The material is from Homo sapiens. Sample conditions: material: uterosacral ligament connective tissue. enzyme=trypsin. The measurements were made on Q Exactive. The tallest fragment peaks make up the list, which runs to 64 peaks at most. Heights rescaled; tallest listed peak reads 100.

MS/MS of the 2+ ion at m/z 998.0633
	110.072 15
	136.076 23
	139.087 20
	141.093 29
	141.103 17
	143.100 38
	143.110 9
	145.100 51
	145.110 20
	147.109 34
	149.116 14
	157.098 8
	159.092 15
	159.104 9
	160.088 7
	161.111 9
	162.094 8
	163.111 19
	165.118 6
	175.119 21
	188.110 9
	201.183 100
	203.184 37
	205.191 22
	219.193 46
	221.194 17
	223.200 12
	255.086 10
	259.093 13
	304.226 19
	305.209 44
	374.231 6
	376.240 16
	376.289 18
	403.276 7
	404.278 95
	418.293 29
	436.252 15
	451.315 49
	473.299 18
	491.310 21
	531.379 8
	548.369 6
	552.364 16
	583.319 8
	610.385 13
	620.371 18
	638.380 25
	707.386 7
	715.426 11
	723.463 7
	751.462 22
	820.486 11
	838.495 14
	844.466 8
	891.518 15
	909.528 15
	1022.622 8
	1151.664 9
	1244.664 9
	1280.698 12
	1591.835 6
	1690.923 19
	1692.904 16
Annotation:
ion	m/z
y1	451.315
y2	552.364
y3	715.426
y4	844.466
y8	1244.664
y11	1591.835
b1	404.278
b2	491.310
b3	638.380
b4	751.462
b5	838.495
b6	909.528
b7	1022.622
b8	1151.664
b9	1280.698
b2-H2O	473.299
b3-H2O	620.371
b5-H2O	820.486
b6-H2O	891.518
a1	376.289
a3	610.385
a4	723.463
imm. Y	136.076
whole tag	305.209
Rank 1: [iTRAQ8plex]-VSFLSALEEYTK[iTRAQ8plex]
Conf.: secure, 99%
Modifications: an iTRAQ 8-plex tag on the N-terminus and an iTRAQ 8-plex tag on K12 | Chemical formula: C78[13C]14H147N19[15N]2O27 | Precursor mass error: -3.3 ppm | Source protein: Apolipoprotein A-I (APOA1, P02647) | Organism: Homo sapiens | Measured neutral mass: 1994.112 Da